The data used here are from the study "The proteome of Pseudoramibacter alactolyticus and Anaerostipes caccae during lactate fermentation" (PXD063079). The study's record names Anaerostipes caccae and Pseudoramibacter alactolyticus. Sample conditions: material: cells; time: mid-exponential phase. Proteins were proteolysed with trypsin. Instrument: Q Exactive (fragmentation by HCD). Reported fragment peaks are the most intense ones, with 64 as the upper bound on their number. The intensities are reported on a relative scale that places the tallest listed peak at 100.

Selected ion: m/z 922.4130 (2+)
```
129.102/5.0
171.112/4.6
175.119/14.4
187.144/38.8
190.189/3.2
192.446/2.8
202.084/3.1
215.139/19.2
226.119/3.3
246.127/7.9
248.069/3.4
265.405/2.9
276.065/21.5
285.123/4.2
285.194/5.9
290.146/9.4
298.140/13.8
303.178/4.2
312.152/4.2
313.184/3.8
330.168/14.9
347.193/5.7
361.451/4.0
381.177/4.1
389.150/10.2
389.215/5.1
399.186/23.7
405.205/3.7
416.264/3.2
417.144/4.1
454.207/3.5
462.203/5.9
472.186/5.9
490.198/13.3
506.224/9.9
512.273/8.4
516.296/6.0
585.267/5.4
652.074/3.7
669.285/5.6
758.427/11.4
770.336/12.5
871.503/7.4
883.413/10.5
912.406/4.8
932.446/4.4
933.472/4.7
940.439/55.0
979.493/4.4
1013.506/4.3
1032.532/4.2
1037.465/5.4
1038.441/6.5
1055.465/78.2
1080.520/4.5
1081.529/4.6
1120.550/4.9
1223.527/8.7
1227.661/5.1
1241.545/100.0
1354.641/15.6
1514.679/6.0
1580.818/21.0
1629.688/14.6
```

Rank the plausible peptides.
TIDC(cam)IWN(deam)GLTYSEDR
Confidence: 99%

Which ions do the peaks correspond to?
171.112 is int(GL) | 175.119 is y1 | 187.144 is a2 | 215.139 is b2 | 248.069 is int(DC(cam)-CO) | 276.065 is int(DC(cam)) | 290.146 is y2 | 312.152 is b3-H2O | 330.168 is b3 | 389.150 is int(IDC(cam)) | 462.203 is a4 | 472.186 is b4-H2O | 490.198 is b4 | 506.224 is y4 | 585.267 is b5-H2O | 669.285 is y5 | 770.336 is y6 | 883.413 is y7 | 940.439 is y8 | 1037.465 is y9-H2O | 1038.441 is y9-NH3 | 1055.465 is y9 | 1223.527 is y10-H2O | 1241.545 is y10 | 1354.641 is y11 | 1629.688 is y13

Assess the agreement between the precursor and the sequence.
The error is +1.1 ppm relative to the theoretical m/z of 922.4120.

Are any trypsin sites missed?
No site was missed.

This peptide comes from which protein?
ABC transporter, substrate-binding protein, family 3 (ANACAC_00134, B0M9G6, Anaerostipes caccae), residues 102 to 116.

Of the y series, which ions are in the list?
y1, y2, y4, y5, y6, y7, y8, y9, y10, y11 and y13.